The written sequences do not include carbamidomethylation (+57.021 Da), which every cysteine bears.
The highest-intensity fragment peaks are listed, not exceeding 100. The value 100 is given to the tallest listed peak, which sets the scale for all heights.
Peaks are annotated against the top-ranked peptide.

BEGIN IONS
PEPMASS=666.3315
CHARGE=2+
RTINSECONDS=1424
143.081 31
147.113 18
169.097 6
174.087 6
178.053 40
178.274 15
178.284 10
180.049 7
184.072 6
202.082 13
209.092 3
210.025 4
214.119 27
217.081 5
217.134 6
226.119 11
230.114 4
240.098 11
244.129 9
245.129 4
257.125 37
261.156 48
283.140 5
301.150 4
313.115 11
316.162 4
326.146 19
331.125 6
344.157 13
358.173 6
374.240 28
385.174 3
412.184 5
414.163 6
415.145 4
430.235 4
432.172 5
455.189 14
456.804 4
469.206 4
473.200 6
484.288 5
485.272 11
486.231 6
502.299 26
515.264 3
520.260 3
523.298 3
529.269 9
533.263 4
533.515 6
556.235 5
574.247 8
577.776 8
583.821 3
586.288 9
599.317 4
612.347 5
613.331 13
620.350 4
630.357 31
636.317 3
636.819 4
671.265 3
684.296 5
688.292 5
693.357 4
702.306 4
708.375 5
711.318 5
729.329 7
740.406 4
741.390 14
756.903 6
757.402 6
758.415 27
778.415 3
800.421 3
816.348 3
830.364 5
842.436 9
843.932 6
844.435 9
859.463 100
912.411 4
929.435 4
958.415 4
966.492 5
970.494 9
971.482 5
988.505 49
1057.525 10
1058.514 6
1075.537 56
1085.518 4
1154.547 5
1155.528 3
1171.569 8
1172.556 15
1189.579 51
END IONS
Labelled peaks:
b1: 143.081
y1: 147.113
int NS-CO: 174.087
int NS-H2O: 184.072
int NS: 202.082
int SE: 217.081
int TQ: 230.114
b2-NH3: 240.098
y2-NH3: 244.129
b2: 257.125
y2: 261.156
int NSE-H2O: 313.115
a3: 316.162
b3-H2O: 326.146
int NSE: 331.125
b3: 344.157
int TQQ: 358.173
y3: 374.240
y7²⁺: 430.235
int NSET: 432.172
b4-H2O: 455.189
b4: 473.200
y4-H2O: 484.288
y4-NH3: 485.272
int TQQQ: 486.231
y4: 502.299
y9-H2O²⁺: 529.269
b5-H2O: 556.235
b5: 574.247
y10-H2O²⁺: 586.288
y5-NH3: 613.331
y5: 630.357
b6-H2O: 684.296
b6: 702.306
y6-NH3: 741.390
y6: 758.415
b7: 830.364
y7-NH3: 842.436
y7: 859.463
b8: 958.415
y8-H2O: 970.494
y8-NH3: 971.482
y8: 988.505
y9-H2O: 1057.525
y9-NH3: 1058.514
y9: 1075.537
y10-H2O: 1171.569
y10-NH3: 1172.556
y10: 1189.579
Leading candidate: [Carbamyl]-VNSETQQQLNK
Estimated confidence: likely
Other possibilities: none
Precursor neutral mass: 1330.648 Da

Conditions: Organisms in this study: Homo sapiens and Mus musculus. Sample details: genotype: JMJD5 wild type. The sample was digested using trypsin. Fragmentation: HCD; instrument: Orbitrap Fusion Lumos.